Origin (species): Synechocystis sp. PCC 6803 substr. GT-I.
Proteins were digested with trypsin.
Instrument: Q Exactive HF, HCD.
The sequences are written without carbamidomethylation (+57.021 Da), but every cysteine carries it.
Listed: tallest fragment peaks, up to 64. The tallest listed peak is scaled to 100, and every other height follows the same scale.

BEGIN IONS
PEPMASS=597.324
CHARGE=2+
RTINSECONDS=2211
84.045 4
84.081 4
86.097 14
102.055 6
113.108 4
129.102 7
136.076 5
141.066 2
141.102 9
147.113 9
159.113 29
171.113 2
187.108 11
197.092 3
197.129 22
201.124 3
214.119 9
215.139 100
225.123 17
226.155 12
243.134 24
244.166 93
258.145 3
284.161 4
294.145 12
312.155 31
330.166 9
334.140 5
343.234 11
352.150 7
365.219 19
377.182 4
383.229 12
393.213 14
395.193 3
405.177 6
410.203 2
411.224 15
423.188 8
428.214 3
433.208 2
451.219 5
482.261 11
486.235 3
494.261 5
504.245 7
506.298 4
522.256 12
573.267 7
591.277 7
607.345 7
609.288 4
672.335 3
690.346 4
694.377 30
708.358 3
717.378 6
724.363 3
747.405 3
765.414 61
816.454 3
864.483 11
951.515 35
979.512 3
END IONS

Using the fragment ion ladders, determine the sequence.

From precursor m/z 597.324 and charge 2+, the neutral mass comes to 1192.633 Da.

y ladder, read from the C-terminal end, beginning with water plus a proton (19.018):
y1 147.113: +128.095 = K
y2 244.166: +97.053 = P
y3 343.234: +99.068 = V
y4 506.298: +163.064 = Y
y5 607.345: +101.047 = T
y6 694.377: +87.032 = S
y7 765.414: +71.037 = A
y8 864.483: +99.069 = V
y9 951.515: +87.032 = S
Mass difference, last y ion to MH+: 242.13 = possibly E + L/I, or K + N

b series (read from the N-terminus; start 1.007, a proton):
b2 243.134: +242.127 = possibly E + L/I, or K + N
b3 330.166: +87.032 = S

These singly charged ions give only part of the sequence: <242.127>SVASTYVPK.

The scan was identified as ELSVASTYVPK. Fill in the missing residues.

EL accounts for the 242.127 gap (calc. 242.127).
Whole peptide: calculated 1192.634 Da, measured 1192.633.

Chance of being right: 0.99
Annotated peaks: y1 (147.11), y2 (244.17), y3 (343.23), y4 (506.30), y5 (607.35), y6 (694.38), y7 (765.41), y8 (864.48), y9 (951.52), b2 (243.13), b3 (330.17), y1-H2O (129.10), y2-H2O (226.16), y7-H2O (747.41), b2-H2O (225.12), b3-H2O (312.16), b4-H2O (411.22), b5-H2O (482.26), a1 (102.06), a2 (215.14), SV-CO internal (159.11), VA internal (171.11), SV internal (187.11), VP internal (197.13), LS internal (201.12), SVA internal (258.15), STY-H2O internal (334.14), STY internal (352.15), ASTY internal (423.19), STYV internal (451.22), imm. E-H2O (84.05), imm. K-NH3 (84.08), imm. L/I (86.10), imm. Y (136.08)